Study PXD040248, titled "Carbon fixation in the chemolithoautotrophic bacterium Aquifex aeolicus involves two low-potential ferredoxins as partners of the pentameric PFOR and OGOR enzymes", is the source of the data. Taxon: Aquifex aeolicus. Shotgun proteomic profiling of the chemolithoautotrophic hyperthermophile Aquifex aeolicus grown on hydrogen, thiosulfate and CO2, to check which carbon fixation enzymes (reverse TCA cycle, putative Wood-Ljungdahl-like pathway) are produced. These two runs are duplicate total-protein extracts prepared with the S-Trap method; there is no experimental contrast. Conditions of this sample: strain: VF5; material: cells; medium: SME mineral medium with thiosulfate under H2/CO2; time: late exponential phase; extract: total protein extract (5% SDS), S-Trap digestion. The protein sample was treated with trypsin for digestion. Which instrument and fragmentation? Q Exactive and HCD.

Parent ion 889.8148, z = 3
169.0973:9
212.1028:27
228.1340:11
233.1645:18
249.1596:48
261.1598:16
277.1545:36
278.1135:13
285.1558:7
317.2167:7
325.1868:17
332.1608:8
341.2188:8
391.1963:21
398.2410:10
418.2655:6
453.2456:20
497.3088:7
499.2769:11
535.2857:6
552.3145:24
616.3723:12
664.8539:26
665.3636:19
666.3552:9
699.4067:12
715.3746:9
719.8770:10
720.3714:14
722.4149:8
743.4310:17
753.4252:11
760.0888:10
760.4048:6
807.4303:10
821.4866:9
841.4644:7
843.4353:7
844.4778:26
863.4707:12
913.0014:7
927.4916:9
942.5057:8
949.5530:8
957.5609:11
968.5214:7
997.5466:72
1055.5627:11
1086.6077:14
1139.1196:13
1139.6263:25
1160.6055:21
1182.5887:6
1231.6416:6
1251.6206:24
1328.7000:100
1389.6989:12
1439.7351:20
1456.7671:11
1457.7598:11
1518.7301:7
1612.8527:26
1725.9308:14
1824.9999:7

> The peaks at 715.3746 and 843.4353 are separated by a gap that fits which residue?
The match is glutamine (Q): gap 128.0607, residue mass 128.0586.

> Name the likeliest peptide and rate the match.
IYNPNIQVIGVQPAYPFHGIEGLK, very high

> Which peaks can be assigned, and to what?
1328.70: y12+
997.55: y9+
249.16: a2+
277.15: b2+
212.10: internal NP
664.85: y12++
1612.85: y15+
1139.63: y21++ iso1
552.31: internal PNIQV
391.20: b3+
1160.61: y10+
453.25: internal PNIQ
1439.74: y13-NH3+
325.19: internal PNI
1725.93: y16+
720.37: y13-NH3++
278.11: internal YN
1139.12: y21++
863.47: y16++
616.37: y6+
753.43: y7+
499.28: y9++
228.13: internal NI
1457.76: y13+ iso1
1456.77: y13+
398.24: internal QVIG
719.88: y13-H2O++
715.37: b6+
169.10: internal PA
332.16: internal PAY
341.22: internal IQV
942.51: b8+
285.16: internal GVQ
843.44: b7+
317.22: y3+
913.00: y17++
968.52: y18-NH3++
1825.00: y17+
1231.64: y11+

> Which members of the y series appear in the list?
y3, y6, y7, y9, y10, y11, y12, y13, y15, y16, y17 and y21.

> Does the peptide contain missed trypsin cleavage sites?
None present.